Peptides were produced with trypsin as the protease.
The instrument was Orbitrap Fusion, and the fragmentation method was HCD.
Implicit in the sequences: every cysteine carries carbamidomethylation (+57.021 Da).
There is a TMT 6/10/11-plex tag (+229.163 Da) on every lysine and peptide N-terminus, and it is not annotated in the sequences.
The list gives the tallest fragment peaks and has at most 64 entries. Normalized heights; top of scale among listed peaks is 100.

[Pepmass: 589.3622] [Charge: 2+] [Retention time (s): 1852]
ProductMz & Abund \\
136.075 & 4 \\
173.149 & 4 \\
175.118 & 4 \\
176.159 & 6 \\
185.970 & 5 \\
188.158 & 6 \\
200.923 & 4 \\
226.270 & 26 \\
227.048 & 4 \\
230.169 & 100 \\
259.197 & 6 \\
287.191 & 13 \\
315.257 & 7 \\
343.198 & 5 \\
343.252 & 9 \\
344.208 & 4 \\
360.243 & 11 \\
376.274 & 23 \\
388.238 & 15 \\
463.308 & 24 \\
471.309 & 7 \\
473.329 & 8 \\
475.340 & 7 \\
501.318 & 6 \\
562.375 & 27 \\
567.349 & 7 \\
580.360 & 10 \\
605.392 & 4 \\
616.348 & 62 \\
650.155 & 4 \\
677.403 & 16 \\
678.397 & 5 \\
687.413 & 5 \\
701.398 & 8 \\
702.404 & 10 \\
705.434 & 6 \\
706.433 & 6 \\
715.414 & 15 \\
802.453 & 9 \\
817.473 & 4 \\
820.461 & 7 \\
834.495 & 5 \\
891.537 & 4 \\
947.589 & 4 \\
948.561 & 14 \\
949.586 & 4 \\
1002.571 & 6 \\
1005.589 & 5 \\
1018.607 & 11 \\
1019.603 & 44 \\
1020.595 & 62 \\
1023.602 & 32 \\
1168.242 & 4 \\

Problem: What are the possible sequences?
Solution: GTIDVSK
Estimated probability: 0.99
Other contenders: -

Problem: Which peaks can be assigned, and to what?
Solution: tag ion 230.169 | a1 259.197 | b1 287.191 | a2 360.243 | y1 376.274 | b2 388.238 | y2 463.308 | a3 473.329 | b3 501.318 | y3 562.375 | precursor-H2O²⁺ 580.360 | b4 616.348 | y4 677.403 | b5 715.414 | b6 802.453 | y6 891.537

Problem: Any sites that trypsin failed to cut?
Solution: No missed sites.

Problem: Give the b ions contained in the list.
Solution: b1, b2, b3, b4, b5 and b6.

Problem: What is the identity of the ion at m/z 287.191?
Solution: The ion b1 gives the peak at m/z 287.191; it corresponds to the first residue (G), charge 1+.

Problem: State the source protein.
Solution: DNA polymerase delta subunit 2 (POLD2, P49005), residues 146 to 152.